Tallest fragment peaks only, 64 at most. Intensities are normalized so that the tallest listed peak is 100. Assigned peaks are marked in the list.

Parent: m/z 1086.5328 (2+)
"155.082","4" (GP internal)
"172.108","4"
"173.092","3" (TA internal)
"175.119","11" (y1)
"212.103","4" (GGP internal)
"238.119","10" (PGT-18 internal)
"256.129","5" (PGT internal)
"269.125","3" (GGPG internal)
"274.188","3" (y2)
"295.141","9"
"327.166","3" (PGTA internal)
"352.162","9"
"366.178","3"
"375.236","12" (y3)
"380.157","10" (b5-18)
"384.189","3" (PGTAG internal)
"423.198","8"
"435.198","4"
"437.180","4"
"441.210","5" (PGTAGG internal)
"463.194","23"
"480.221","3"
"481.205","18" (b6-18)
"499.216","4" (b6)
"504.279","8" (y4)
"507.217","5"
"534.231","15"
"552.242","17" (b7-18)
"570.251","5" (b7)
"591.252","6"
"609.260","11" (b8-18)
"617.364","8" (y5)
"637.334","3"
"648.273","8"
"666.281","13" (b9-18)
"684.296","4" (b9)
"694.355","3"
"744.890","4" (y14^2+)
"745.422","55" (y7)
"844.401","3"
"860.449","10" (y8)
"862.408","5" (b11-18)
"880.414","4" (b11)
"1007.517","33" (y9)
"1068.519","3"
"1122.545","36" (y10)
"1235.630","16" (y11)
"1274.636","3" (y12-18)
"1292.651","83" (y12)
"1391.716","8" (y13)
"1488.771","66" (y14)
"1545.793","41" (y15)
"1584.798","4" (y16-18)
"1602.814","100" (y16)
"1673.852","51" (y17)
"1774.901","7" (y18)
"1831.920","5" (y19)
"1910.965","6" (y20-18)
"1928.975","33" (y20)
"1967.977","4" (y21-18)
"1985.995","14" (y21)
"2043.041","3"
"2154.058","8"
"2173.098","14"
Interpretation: EGGPGTAGGPVGLDFDGALETVR (99%)
PTMs: none
Molecular formula: C93H146N26O34
Mass error: +0.7 ppm
Matched intensity: 85%
Bond coverage: 20 of 22
Species: Streptomyces rimosus
Residues whose order the peaks leave open: E1-G2, G17-A18

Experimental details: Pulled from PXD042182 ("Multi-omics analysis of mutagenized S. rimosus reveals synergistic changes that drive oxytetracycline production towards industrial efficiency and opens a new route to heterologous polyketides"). The sample under study is from Streptomyces rimosus subsp. rimosus. Proteins were cut into peptides with trypsin. The instrument used was Q Exactive HF. Peaks come from MaxQuant's processed lists, in which most multiply charged fragments are given as 1+.